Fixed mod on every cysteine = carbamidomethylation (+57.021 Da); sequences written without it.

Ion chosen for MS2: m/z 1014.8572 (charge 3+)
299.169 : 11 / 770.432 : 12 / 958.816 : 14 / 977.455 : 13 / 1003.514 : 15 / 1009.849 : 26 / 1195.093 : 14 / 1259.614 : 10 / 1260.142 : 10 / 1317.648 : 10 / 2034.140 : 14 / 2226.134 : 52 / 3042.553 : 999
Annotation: 2226.13 = y21, 1195.09 = y22^2+, 299.17 = b3, 3042.55 = precursor
Peptide call: IGQLNQYTGDNQATGPITINPNKQSEIK
Posterior probability: 60%

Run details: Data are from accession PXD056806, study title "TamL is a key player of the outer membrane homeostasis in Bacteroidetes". Species: Flavobacterium johnsoniae. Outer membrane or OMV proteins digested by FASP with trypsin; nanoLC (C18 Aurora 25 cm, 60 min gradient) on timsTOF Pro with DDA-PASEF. The proteins had been digested by trypsin. Measured on timsTOF Pro.